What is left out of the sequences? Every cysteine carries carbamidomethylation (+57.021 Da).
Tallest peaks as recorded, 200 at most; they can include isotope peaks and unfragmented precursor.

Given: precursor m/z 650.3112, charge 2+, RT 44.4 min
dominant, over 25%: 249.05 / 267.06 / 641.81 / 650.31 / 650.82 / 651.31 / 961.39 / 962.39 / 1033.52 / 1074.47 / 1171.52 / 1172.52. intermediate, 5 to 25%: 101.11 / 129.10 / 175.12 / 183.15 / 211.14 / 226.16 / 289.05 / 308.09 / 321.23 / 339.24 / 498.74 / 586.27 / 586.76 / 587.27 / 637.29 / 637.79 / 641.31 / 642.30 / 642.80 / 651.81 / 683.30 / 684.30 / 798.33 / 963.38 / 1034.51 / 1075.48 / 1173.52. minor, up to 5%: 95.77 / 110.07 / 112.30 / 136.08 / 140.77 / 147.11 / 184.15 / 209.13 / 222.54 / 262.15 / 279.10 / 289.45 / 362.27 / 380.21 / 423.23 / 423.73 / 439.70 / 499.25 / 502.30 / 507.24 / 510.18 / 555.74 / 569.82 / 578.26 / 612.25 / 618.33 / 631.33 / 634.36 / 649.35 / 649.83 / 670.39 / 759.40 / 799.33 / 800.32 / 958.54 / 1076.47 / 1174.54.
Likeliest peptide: KPIYDACYNR (confidence 99%)
PTMs: only the fixed ones
Calculated mass: 1298.6078 Da
Intensity explained: 72%
Species: Ixodes scapularis
Measured neutral mass: 1298.608 Da
Stretches of unproven order: C7-N9
Peak labels: [(175.12, "y1 +R"), (612.25, "y4 +CYN"), (683.30, "y5 +A"), (798.33, "y6 +D"), (961.39, "y7 +Y"), (1074.47, "y8 +I"), (1171.52, "y9 +P"), (586.27, "y9²⁺"), (226.16, "b2 +KP"), (339.24, "b3 +I"), (502.30, "b4 +Y"), (209.13, "b2-NH3"), (321.23, "b3-H2O"), (101.11, "a1"), (641.31, "precursor-H2O²⁺"), (641.81, "precursor-NH3²⁺"), (650.31, "precursor²⁺"), (183.15, "int. PI-CO"), (211.14, "int. PI"), (279.10, "int. YD"), (136.08, "Y immonium"), (184.15, "int. PI-CO iso1"), (642.30, "precursor-NH3²⁺ iso1"), (642.80, "precursor-NH3²⁺ iso2"), (650.82, "precursor²⁺ iso1"), (651.31, "precursor²⁺ iso2"), (651.81, "precursor²⁺ iso3"), (684.30, "y5 iso1"), (799.33, "y6 iso1"), (962.39, "y7 iso1"), (1075.48, "y8 iso1"), (1172.52, "y9 iso1"), (1173.52, "y9 iso2"), (1174.54, "y9 iso3")]

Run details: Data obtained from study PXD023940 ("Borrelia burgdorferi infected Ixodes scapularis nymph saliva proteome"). Saliva collected into 2% pilocarpine-PBS; about 2 µg protein digested in-solution with trypsin in 2 M urea, reduced with TCEP, alkylated with iodoacetamide; nanoflow LC-MS/MS on a Q Exactive; spectral counting (NSAF). Experimental condition: organism: Ixodes scapularis; material: saliva. Proteolytic enzyme: trypsin. Spectrometer: Q Exactive.